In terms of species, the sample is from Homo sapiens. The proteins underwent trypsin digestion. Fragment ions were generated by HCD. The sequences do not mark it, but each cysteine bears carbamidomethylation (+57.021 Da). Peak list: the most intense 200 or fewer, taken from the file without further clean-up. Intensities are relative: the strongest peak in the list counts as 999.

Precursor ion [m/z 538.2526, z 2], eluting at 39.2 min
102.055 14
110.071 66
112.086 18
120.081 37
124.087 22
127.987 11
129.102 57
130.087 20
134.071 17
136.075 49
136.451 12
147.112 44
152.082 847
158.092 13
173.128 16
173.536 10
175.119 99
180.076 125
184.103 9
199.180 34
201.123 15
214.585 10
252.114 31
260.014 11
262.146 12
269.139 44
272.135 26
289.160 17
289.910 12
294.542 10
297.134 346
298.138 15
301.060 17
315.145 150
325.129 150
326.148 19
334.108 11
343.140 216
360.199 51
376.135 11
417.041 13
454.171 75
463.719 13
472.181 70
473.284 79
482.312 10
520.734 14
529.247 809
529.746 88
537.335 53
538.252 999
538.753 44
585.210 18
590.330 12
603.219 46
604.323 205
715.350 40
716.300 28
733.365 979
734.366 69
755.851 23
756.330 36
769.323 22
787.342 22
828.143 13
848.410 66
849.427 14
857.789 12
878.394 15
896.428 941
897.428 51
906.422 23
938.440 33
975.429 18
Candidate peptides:
* [Acetyl]-HYEMLANR [99%]
Molecular formula: C46H70N14O14S
Monoisotopic mass: 1074.4917 Da
Matched intensity: 84%
Protein: Protein transport protein Sec23B (SEC23B, Q15437)
Location: 332-339
Species: Homo sapiens
Annotated peaks: 102.055 imm(E), 110.071 imm(H), 112.086 imm(R-NH3), 136.075 imm(Y), 152.082 a1, 158.092 y1-NH3, 175.119 y1, 180.076 b1, 272.135 y2-NH3, 289.160 y2, 315.145 a2, 325.129 b2-H2O, 343.140 b2, 360.199 y3, 454.171 b3-H2O, 472.181 b3, 473.284 y4, 529.247 parent-H2O²⁺, 529.746 parent-H2O²⁺ isotope, 538.252 parent²⁺, 538.753 parent²⁺ isotope, 585.210 b4-H2O, 603.219 b4, 604.323 y5, 715.350 y6-H2O, 716.300 b5, 733.365 y6, 734.366 y6 isotope, 787.342 b6, 896.428 y7, 897.428 y7 isotope